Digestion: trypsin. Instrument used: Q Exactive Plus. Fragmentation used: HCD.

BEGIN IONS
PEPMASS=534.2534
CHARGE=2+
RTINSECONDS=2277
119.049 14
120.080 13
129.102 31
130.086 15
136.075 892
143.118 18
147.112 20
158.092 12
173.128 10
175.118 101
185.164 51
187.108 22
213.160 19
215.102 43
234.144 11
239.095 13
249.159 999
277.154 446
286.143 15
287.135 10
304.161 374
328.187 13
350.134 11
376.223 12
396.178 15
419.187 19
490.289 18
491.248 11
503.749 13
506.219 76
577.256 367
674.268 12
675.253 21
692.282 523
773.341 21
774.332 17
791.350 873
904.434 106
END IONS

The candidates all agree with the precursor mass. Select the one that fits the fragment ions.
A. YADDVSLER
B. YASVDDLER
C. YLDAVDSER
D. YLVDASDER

D, which is YLVDASDER.

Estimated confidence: very high, 99%
Identified fragments: y1 (175.118) | y2 (304.161) | y3 (419.187) | y4 (506.219) | y5 (577.256) | y6 (692.282) | y7 (791.350) | y7++ (396.178) | y8 (904.434) | b2 (277.154) | b3 (376.223) | b4 (491.248) | y1-NH3 (158.092) | y2-NH3 (287.135) | y6-H2O (674.268) | y6-NH3 (675.253) | y7-H2O (773.341) | a2 (249.159) | int LV-CO (185.164) | int VD-CO (187.108) | int LV (213.160) | int VD (215.102) | int LVD (328.187) | imm. Y (136.075)